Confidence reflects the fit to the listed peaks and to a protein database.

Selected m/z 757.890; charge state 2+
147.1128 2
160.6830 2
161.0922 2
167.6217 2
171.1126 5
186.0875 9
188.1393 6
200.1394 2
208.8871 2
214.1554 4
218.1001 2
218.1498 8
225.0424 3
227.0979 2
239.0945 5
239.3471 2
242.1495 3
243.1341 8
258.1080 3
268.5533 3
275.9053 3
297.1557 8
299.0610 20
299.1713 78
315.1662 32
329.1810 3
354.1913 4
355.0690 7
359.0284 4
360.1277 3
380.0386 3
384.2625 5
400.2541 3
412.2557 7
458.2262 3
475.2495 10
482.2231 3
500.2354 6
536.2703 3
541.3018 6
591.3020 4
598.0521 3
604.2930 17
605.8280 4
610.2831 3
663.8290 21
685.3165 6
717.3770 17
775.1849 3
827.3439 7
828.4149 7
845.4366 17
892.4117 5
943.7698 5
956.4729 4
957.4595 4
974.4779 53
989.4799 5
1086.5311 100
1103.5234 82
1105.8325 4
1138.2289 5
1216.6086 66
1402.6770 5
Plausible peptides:
  IGQLEEQLEQEAK (99%)
Modified residues: none
Bond coverage: 10 of 12
Residues whose order the peaks leave open: I1-G2, Q10-E11
Peaks accounted for: y1 at 147.1128, b2 at 171.1126, GQ internal at 186.0875, y2-H2O at 200.1394, QL-CO internal at 214.1554, y2 at 218.1498, QL internal at 242.1495, LE internal at 243.1341, EQ internal at 258.1080, b3 at 299.1713, y3-H2O at 329.1810, a4 at 384.2625, b4 at 412.2557, y4-NH3 at 458.2262, y4 at 475.2495, QLEE internal at 500.2354, b5 at 541.3018, y5 at 604.2930, y11-H2O++ at 663.8290, y6 at 717.3770, y7-NH3 at 828.4149, y7 at 845.4366, y8-H2O at 956.4729, y8-NH3 at 957.4595, y8 at 974.4779, y9 at 1103.5234, y10 at 1216.6086

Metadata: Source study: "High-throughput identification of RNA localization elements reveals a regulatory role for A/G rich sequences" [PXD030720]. Organism(s): Mus musculus. Experimental condition: material: RNA pull-down eluate from differentiated neuronal cell lysate; extract: desthiobiotinylated RNA affinity purification. Proteolytic enzyme: trypsin. MS used: Q Exactive HF. Note that fragments of known charge are reported as if singly charged.